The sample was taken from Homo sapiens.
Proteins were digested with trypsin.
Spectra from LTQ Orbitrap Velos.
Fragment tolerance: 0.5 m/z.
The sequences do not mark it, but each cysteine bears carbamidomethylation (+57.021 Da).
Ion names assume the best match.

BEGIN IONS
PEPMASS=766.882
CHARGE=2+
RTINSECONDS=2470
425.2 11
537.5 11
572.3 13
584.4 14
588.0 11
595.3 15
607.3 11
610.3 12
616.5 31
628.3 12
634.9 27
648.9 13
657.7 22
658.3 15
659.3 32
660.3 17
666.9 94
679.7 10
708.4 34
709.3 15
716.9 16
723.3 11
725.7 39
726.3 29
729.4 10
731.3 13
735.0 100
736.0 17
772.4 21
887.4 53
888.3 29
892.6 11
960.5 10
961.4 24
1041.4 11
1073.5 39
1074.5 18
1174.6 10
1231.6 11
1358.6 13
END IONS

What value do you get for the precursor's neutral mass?
Take the m/z, subtract 1.00728, multiply what remains by 2, and you get 1531.749 Da.

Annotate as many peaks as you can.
[(425.2, "y3"), (537.5, "y8++"), (572.3, "y4"), (588.0, "y9++"), (616.5, "y10++"), (628.3, "b6-H2O"), (659.3, "y5"), (660.3, "y5 isotope"), (666.9, "y11++"), (723.3, "y12++"), (772.4, "y6"), (887.4, "y7"), (888.3, "y7 isotope"), (961.4, "b9"), (1073.5, "y8"), (1074.5, "y8 isotope"), (1174.6, "y9"), (1231.6, "y10"), (1358.6, "b12")]

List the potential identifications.
1) SLTGTWDLSM(+15.99)LHR [very high, 99%]

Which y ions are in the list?
y3, y4, y5, y6, y7, y8, y9, y10, y11 and y12.

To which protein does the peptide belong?
Epididymis-specific alpha-mannosidase (MAN2B2, Q9Y2E5), residues 954 to 966.

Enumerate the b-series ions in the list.
b9 and b12.